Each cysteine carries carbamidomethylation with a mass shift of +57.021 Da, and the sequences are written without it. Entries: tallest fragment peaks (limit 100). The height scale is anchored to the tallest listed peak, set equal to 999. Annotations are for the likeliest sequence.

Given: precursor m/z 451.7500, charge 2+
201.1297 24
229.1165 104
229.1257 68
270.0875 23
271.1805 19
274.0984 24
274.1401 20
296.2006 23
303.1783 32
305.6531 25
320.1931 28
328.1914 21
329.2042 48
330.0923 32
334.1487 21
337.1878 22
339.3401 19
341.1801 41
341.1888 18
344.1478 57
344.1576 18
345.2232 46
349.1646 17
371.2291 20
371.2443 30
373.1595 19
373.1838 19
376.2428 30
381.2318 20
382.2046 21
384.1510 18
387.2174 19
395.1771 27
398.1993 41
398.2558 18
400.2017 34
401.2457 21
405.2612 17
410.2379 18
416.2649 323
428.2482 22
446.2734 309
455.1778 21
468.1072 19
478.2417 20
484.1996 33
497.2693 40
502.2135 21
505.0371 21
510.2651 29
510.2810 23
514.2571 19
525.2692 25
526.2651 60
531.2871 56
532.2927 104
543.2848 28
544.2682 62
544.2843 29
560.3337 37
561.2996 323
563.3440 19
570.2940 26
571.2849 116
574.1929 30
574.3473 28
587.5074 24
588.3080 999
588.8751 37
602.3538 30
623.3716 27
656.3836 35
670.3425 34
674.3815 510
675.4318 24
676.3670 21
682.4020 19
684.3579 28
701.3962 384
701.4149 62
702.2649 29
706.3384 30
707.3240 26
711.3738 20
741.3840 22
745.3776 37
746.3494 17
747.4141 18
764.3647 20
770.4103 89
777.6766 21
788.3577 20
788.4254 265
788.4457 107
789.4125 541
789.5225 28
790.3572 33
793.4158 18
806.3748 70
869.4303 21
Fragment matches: {"y3 +GLR": 345.22, "y4 +T": 446.27, "y5 +D": 561.30, "y6 +L": 674.38, "y7 +D": 789.41, "b2 +LD": 229.12, "y2-NH3": 271.18, "y3-NH3": 328.19, "y5-H2O": 543.28, "y5-NH3": 544.27, "y6-H2O": 656.38, "int. DLD": 344.15}
Candidate: LDLDTGLR [99%]
Theoretical neutral mass: 901.4869 Da; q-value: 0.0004; Organism: Schizosaccharomyces pombe

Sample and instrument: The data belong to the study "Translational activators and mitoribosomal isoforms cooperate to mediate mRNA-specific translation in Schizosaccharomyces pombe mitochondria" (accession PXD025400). Sample species: Schizosaccharomyces pombe 927. Sample details: material: mitochondria; extract: anti-cMyc immunoprecipitate. Digestion: trypsin. Instrument of acquisition: timsTOF Pro.